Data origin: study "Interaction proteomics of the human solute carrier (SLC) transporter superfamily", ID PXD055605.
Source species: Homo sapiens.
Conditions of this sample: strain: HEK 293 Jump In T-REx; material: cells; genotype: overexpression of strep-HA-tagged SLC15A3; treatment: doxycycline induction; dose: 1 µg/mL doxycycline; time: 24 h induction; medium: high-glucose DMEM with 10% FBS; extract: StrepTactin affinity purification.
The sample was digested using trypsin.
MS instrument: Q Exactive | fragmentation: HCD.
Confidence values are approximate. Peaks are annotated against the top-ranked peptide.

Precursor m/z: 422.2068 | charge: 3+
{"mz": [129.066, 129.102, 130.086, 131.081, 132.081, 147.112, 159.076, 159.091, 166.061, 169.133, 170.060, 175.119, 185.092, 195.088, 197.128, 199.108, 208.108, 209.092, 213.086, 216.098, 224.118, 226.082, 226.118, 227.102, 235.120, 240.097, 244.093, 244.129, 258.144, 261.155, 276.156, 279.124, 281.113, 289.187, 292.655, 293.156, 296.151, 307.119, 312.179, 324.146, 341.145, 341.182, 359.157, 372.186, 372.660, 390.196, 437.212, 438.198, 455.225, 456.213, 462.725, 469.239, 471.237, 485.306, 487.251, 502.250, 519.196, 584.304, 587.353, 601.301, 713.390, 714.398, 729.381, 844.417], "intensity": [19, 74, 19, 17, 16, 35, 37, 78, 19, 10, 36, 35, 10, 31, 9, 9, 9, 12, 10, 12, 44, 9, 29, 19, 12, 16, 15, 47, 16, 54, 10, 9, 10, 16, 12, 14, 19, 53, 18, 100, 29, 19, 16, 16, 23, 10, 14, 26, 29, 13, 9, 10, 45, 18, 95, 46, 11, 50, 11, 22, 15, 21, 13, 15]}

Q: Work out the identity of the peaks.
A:
* 147.112 = y1
* 261.155 = y2
* 131.081 = y2²⁺
* 390.196 = y3
* 487.251 = y4
* 244.129 = y4²⁺
* 844.417 = y7
* 471.237 = y8²⁺
* 324.146 = b2
* 129.102 = y1-H2O
* 130.086 = y1-NH3
* 372.186 = y3-H2O
* 469.239 = y4-H2O
* 462.725 = y8-NH3²⁺
* 296.151 = a2
* 341.145 = internal-NPE
* 341.182 = internal-PDK
* 455.225 = internal-PDKN
* 159.091 = immonium W

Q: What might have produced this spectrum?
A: WHPDKNPENK (0.99)

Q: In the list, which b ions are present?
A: b2.

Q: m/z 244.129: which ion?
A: The ion observed at m/z 244.129 is y4²⁺. It represents the last 4 residues (PENK), charge 2+.

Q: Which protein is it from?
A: DnaJ homolog subfamily B member 6 (DNAJB6, O75190), residues 30 to 39 (other genes whose proteins hold it: 2).